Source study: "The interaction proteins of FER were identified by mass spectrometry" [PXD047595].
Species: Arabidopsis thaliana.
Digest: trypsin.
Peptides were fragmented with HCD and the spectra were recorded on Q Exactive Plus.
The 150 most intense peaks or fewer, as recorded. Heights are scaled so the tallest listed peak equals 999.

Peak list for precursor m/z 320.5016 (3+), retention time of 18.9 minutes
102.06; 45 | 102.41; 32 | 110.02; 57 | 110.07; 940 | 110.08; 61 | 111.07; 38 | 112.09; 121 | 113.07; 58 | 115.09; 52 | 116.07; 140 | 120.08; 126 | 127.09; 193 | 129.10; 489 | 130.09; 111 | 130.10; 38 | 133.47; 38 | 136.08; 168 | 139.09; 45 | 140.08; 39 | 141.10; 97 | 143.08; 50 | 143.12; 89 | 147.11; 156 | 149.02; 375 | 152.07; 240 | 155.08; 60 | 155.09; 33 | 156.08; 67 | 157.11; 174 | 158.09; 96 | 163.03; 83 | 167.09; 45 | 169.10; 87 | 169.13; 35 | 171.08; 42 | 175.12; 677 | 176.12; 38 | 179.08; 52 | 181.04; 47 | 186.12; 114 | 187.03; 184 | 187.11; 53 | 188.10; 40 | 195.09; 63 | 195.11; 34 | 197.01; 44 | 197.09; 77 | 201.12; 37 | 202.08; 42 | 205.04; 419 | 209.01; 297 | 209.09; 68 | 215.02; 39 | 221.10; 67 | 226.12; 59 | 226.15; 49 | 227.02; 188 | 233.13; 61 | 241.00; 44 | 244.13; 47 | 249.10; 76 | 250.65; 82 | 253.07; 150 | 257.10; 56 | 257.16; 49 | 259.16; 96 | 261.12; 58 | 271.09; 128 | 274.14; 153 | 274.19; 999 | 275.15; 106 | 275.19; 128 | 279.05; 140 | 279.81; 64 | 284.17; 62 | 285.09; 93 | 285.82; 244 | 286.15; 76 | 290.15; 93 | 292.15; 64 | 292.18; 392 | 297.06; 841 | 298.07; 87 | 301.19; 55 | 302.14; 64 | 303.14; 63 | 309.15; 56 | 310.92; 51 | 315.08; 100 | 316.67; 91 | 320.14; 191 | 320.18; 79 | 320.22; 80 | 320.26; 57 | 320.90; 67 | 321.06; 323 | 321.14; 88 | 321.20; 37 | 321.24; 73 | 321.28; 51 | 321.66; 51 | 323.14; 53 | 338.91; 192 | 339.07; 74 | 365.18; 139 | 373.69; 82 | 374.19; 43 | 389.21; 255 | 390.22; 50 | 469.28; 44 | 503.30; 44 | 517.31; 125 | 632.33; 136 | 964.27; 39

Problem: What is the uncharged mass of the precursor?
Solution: 958.483 Da [(m/z − 1.00728) × 3].

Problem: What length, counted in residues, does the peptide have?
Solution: It contains 8 residues.

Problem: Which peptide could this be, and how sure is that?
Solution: NVNDKDVR
Probability correct: 99%
Lower-ranked matches: none in contention

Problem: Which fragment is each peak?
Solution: R-NH3 immonium at 112.09, y1-H2O+ at 157.11, y1-NH3+ at 158.09, y1+ at 175.12, y1+ M+1 at 176.12, a2+ at 186.12, y3++ at 195.11, b2-NH3+ at 197.09, y4-NH3++ at 250.65, y2-NH3+ at 257.16, y4++ at 259.16, y2+ at 274.19, y2+ M+1 at 275.19, y5++ at 316.67, y6-NH3++ at 365.18, y6++ at 373.69, y6++ M+1 at 374.19, y3+ at 389.21, y3+ M+1 at 390.22, y4+ at 517.31, y5+ at 632.33

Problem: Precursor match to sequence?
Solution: The m/z should be 320.5017 in theory, so the error is -0.2 ppm.

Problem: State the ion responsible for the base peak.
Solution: mz=274.19; ion=y2+; description=the last 2 residues (VR), charge 1+

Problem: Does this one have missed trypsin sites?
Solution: 1 (after K5).

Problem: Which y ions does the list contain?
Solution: y1, y2, y3, y4, y5 and y6.